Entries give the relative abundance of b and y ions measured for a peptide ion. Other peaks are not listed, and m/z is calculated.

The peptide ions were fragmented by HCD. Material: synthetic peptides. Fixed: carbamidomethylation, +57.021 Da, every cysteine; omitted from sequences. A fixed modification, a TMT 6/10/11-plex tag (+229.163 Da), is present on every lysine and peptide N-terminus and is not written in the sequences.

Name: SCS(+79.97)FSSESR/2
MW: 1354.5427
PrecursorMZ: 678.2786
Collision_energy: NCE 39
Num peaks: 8
175.119 450 y1
262.151 999 y2
317.202 220 b1
391.194 40 y3
477.233 140 b2
478.226 110 y4
565.258 140 y5
712.326 210 y6

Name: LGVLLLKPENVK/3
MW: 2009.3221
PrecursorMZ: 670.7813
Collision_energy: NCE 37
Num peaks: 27
343.254 190 b1
376.276 200 y1
400.276 130 b2
408.245 20 y5++
475.344 80 y2
499.344 260 b3
586.874 180 y6++
589.387 160 y3
598.431 759 b7++
612.428 250 b4
643.416 110 y7++
646.957 10 b8++
699.958 140 y8++
711.478 90 b9++
718.430 50 y4
725.512 270 b5
756.500 180 y9++
768.500 120 b10++
806.034 40 y10++
815.482 999 y5
818.034 60 b11++
834.545 260 y11++
838.596 190 b6
1172.740 80 y6
1195.854 40 b7
1285.824 30 y7
1398.908 20 y8

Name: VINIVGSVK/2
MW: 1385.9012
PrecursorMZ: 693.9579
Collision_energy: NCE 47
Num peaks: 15
329.239 999 b1
376.276 390 y1
442.323 320 b2
475.344 100 y2
556.366 579 b3
562.376 80 y3
619.398 210 y4
669.450 160 b4
718.466 140 y5
768.518 50 b5
825.540 40 b6
831.550 30 y6
912.572 30 b7
945.593 30 y7
1058.677 10 y8

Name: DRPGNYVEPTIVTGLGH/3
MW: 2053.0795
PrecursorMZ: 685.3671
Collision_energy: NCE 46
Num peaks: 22
156.077 999 y1
213.098 420 y2
251.153 10 b2++
326.182 30 y3
328.190 10 b4++
345.197 200 b1
383.204 50 y4
385.211 50 b5++
466.743 110 b6++
501.298 40 b2
516.277 140 b7++
580.799 380 b8++
629.325 150 b9++
679.849 190 b10++
736.391 40 b11++
769.415 30 b5
785.925 10 b12++
932.479 30 b6
1031.547 30 b7
1160.590 90 b8
1358.690 20 b10
1471.774 10 b11

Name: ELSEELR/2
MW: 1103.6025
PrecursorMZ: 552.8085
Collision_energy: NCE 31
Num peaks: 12
175.119 310 y1
288.203 939 y2
359.213 120 b1
417.246 140 y3
472.297 80 b2
546.288 10 y4
559.329 90 b3
633.320 50 y5
688.371 300 b4
746.404 140 y6
817.414 999 b5
930.498 190 b6

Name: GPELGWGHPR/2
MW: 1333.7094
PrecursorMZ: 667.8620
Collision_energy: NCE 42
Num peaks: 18
175.119 999 y1
272.172 879 y2
287.192 519 b1
384.244 50 b2
409.231 140 y3
466.252 160 y4
513.287 639 b3
532.280 70 b8++
626.371 320 b4
652.331 110 y5
683.393 589 b5
709.353 210 y6
822.437 460 y7
869.472 240 b6
926.493 679 b7
951.480 50 y8
1048.532 160 y9
1063.552 100 b8

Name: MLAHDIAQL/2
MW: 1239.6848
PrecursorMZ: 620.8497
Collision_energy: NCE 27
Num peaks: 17
260.160 190 y2
331.198 100 y3
341.699 60 b4++
361.211 20 b1
399.212 999 b5++
444.282 20 y4
455.755 719 b6++
474.295 30 b2
491.273 929 b7++
545.332 90 b3
555.302 989 b8++
559.309 10 y5
682.391 80 b4
696.367 20 y6
797.418 140 b5
910.502 130 b6
981.539 190 b7

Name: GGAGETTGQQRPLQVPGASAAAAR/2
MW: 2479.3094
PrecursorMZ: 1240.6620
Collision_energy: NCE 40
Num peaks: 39
175.119 809 y1
246.156 90 y2
287.192 120 b1
317.193 80 y3
344.213 170 b2
388.230 110 y4
415.250 170 b3
459.267 130 y5
472.272 200 b4
546.299 150 y6
601.314 470 b5
617.337 50 y7
674.358 180 y8
702.362 170 b6
771.411 999 y9
803.410 200 b7
805.926 200 b14++
839.461 130 y17++
855.460 130 b15++
860.431 180 b8
870.479 260 y10
889.985 80 y18++
932.497 80 b17++
940.508 250 y19++
968.016 70 b18++
988.490 320 b9
998.538 140 y11
1011.532 160 b19++
1033.541 100 y21++
1047.051 220 b20++
1069.059 70 y22++
1082.569 230 b21++
1097.570 50 y23++
1111.622 50 y12
1116.548 230 b10
1118.088 120 b22++
1153.606 140 b23++
1208.675 949 y13
1272.649 90 b11